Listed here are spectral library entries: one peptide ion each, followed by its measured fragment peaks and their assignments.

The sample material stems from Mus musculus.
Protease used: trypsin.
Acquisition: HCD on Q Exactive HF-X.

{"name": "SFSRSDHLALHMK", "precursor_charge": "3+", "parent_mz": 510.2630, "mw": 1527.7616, "peaks": [[110.07, 1.00, "immonium H"], [120.08, 0.31, "immonium F"], [129.10, 0.52, "y1-H2O"], [136.08, 0.48], [175.12, 0.70], [189.09, 0.54], [201.12, 0.18], [207.11, 0.31, "a2"], [217.08, 0.50], [223.16, 0.22], [251.15, 0.52], [278.15, 0.16, "y2"], [321.16, 0.67], [322.19, 0.13, "internal HLA"], [323.22, 0.13], [361.20, 0.10], [395.19, 0.29], [409.18, 0.21, "b7^2"], [447.24, 0.42], [465.73, 0.12, "b8^2"], [483.34, 0.43], [493.22, 0.12], [501.25, 0.20, "b9^2"], [599.33, 0.21, "y5"], [602.82, 0.24], [617.33, 0.17], [680.30, 0.25, "b6"], [689.34, 0.33], [712.42, 0.10, "y6"], [713.41, 0.04], [730.40, 0.05], [755.40, 0.06], [773.32, 0.06], [778.35, 0.07], [802.42, 0.27], [808.38, 0.08], [817.36, 0.18, "b7"], [831.46, 0.08], [884.44, 0.06], [1114.57, 0.10, "b10"]]}
Match confidence: 0.99

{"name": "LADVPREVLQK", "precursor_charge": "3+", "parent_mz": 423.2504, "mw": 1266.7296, "peaks": [[120.08, 0.66], [129.10, 1.00, "y1-H2O"], [145.10, 0.48], [147.11, 0.50, "y1"], [185.16, 0.64], [187.14, 0.40], [201.12, 0.17], [204.13, 0.13], [213.16, 0.18], [215.14, 0.24], [258.14, 0.17, "y2-NH3"], [270.18, 0.11], [316.71, 0.08], [318.11, 0.18], [334.22, 0.14], [355.23, 0.15], [366.21, 0.18], [404.19, 0.15], [435.27, 0.12, "y7^2"], [451.77, 0.07], [456.29, 0.19], [484.80, 0.12, "y8^2"], [517.27, 0.37], [542.31, 0.24, "y9^2"], [577.83, 0.32, "y10^2"], [598.33, 0.12], [630.36, 0.41], [632.42, 0.14], [633.32, 0.34], [634.35, 0.27], [667.42, 0.51], [731.40, 0.27], [767.41, 0.06], [780.51, 0.07], [789.44, 0.15], [809.45, 0.07], [852.49, 0.06, "y7-NH3"], [869.52, 0.08, "y7"], [880.49, 0.13, "b8"], [902.53, 0.06]]}
Match confidence: 0.99

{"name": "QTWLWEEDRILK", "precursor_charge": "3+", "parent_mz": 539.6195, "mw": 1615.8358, "peaks": [[120.08, 0.39], [129.10, 0.39, "y1-H2O"], [130.07, 0.20], [147.11, 0.27, "y1"], [159.09, 1.00, "immonium W"], [159.11, 0.64], [212.10, 0.14, "b2-H2O"], [217.08, 0.08], [230.11, 0.07, "b2"], [255.15, 0.07], [272.18, 0.20, "internal WL-CO"], [288.13, 0.08, "internal TW"], [300.17, 0.08, "internal WL"], [381.15, 0.11], [398.18, 0.09, "b3-H2O"], [399.17, 0.11, "b3-NH3"], [451.75, 0.06, "y7^2"], [470.24, 0.05], [489.28, 0.05], [490.28, 0.07], [511.27, 0.12, "b4-H2O"], [533.62, 0.10, "precursor-H2O^3"], [536.27, 0.12, "y8-NH3^2"], [544.79, 0.24, "y8^2"], [586.33, 0.17], [601.33, 0.13, "y9^2"], [613.78, 0.12, "b9-H2O^2"], [623.32, 0.07], [648.33, 0.10], [670.32, 0.08, "b10-H2O^2"], [712.38, 0.11], [769.89, 0.15], [773.45, 0.18, "y6"], [826.43, 0.09], [860.47, 0.05], [884.49, 0.07, "y7-H2O"], [902.49, 0.27, "y7"], [934.47, 0.06], [942.47, 0.05], [1088.57, 0.16, "y8"]]}
Match confidence: 0.99